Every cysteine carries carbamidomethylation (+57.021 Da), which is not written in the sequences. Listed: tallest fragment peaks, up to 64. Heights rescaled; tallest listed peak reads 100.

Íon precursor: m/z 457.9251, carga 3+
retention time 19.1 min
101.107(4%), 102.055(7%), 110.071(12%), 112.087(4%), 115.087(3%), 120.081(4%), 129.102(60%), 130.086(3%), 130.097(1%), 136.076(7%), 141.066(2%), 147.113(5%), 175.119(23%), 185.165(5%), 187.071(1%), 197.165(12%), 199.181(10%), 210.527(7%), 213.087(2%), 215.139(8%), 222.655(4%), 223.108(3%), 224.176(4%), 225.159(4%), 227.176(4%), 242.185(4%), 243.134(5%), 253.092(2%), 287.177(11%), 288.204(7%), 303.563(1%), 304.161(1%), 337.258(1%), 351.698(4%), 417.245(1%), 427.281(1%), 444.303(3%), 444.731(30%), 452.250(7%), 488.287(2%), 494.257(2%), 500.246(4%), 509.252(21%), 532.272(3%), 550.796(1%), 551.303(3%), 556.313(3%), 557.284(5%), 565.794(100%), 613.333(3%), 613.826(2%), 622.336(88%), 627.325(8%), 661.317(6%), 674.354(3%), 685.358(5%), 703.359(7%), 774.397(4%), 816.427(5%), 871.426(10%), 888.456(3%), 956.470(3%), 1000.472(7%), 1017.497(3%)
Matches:
  KLLEGEEERLR | 0.99
Monoisotopic mass: 1370.7518 Da; Explained intensity: 69%; Protein match: Prelamin-A/C (LMNA, P02545); Protein positions: 378-388; Taxon: Homo sapiens; Residues whose order the peaks leave open: G5-E6
Matched peaks:
101.107(4%) <a1>, 102.055(7%) <immonium E>, 110.071(12%) <?>, 112.087(4%) <immonium R-NH3>, 115.087(3%) <?>, 120.081(4%) <?>, 129.102(60%) <?>, 130.086(3%) <?>, 130.097(1%) <?>, 136.076(7%) <?>, 141.066(2%) <?>, 147.113(5%) <?>, 175.119(23%) <y1>, 185.165(5%) <?>, 187.071(1%) <internal EG>, 197.165(12%) <?>, 199.181(10%) <internal LL-CO>, 210.527(7%) <?>, 213.087(2%) <?>, 215.139(8%) <internal LE-CO>, 222.655(4%) <y3++>, 223.108(3%) <?>, 224.176(4%) <b2-H2O>, 225.159(4%) <b2-NH3>, 227.176(4%) <internal LL>, 242.185(4%) <b2>, 243.134(5%) <internal LE>, 253.092(2%) <?>, 287.177(11%) <y4++>, 288.204(7%) <y2>, 303.563(1%) <?>, 304.161(1%) <?>, 337.258(1%) <b3-H2O>, 351.698(4%) <y5++>, 417.245(1%) <?>, 427.281(1%) <y3-NH3>, 444.303(3%) <y3>, 444.731(30%) <y7++>, 452.250(7%) <parent-NH3+++>, 488.287(2%) <?>, 494.257(2%) <?>, 500.246(4%) <y8-H2O++>, 509.252(21%) <y8++>, 532.272(3%) <?>, 550.796(1%) <?>, 551.303(3%) <?>, 556.313(3%) <?>, 557.284(5%) <y9-NH3++>, 565.794(100%) <y9++>, 613.333(3%) <y10-H2O++>, 613.826(2%) <y10-NH3++>, 622.336(88%) <y10++>, 627.325(8%) <?>, 661.317(6%) <?>, 674.354(3%) <?>, 685.358(5%) <y5-NH3>, 703.359(7%) <?>, 774.397(4%) <?>, 816.427(5%) <?>, 871.426(10%) <y7-NH3>, 888.456(3%) <y7>, 956.470(3%) <?>, 1000.472(7%) <y8-NH3>, 1017.497(3%) <y8>

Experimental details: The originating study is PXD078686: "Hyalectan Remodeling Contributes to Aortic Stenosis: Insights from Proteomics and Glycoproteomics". The sample was obtained from Homo sapiens. Human aortic valve leaflets from heart transplant donors (controls) and from patients with calcific aortic valve disease, the latter split into noncalcified and calcified regions, were profiled by extracellular matrix proteomics to study hyalectan remodelling. This dataset holds the guanidine hydrochloride (core matrisome) extracts. Protease used: trypsin. Run on Q Exactive HF, fragmented with HCD.